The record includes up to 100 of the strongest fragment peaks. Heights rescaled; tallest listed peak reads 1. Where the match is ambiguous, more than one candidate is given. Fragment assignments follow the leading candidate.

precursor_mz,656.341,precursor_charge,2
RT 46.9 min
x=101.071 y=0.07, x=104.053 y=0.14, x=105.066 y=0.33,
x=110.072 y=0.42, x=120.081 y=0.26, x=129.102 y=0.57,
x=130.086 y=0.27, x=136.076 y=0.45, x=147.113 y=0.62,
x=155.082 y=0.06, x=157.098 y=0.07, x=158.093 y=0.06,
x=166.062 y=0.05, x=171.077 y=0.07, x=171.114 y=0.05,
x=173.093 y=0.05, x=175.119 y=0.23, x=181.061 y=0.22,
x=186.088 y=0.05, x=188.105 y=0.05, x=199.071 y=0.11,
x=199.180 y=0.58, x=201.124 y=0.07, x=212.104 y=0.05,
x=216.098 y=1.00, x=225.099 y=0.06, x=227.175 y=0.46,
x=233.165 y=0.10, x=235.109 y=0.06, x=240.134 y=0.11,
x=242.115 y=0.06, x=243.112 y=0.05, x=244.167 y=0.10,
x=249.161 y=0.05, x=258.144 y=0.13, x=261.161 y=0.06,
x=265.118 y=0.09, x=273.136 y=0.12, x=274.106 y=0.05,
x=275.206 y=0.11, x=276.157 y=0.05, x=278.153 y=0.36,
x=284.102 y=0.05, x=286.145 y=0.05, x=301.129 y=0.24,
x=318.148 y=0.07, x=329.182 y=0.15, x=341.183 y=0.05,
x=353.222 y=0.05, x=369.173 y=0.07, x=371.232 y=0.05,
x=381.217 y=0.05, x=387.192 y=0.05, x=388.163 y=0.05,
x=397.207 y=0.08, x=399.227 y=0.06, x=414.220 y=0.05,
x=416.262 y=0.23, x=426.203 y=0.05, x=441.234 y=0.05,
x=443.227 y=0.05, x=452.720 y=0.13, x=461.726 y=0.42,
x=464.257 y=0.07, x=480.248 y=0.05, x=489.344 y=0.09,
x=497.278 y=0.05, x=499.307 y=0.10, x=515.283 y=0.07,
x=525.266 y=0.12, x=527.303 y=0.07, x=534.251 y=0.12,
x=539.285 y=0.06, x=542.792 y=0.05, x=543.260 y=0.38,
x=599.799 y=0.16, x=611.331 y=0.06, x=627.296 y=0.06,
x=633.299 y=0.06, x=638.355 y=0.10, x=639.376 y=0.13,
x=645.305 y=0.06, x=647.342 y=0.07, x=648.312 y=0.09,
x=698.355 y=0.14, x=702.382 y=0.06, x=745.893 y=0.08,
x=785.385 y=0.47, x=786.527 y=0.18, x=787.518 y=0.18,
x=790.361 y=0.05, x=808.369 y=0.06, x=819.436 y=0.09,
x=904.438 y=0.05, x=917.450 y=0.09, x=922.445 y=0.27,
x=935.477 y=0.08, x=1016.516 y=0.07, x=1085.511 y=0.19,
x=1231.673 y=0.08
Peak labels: 147.113: y1; 278.153: y2; 464.257: y4; 611.331: y5; 698.355: y6; 785.385: y7; 922.445: y8; 461.726: y8++; 1085.511: y9; 543.260: y9++; 599.799: y10++; 227.175: b2; 527.303: b4; 129.102: y1-H2O; 130.086: y1-NH3; 904.438: y8-H2O; 452.720: y8-H2O++; 534.251: y9-H2O++; 917.450: b8-H2O; 1016.516: b9-H2O; 199.180: a2; 499.307: a4; 647.342: prec-H2O++; 225.099: internal HS; 235.109: internal SF; 273.136: internal YH-CO; 301.129: internal YH; 318.148: internal SVM; 388.163: internal YHS; 104.053: Imm-M; 110.072: Imm-H; 120.081: Imm-F; 136.076: Imm-Y
Best match: ILYHSSFSVMK, probability 99%
Mods: none; Backbone bonds with an ion: 9 of 10; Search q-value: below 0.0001; Source protein: Sulfotransferase 1 family member D1 (Sult1d1, Q3UZZ6); Organism: Mus musculus; Neutral mass: 1310.667 Da; Order not fixed by the main ion series: S8-V9

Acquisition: Species: Mus musculus. The sample: strain: C57BL/6; material: jejunum enterocytes. Proteins were proteolysed with trypsin. Ions fragmented via HCD.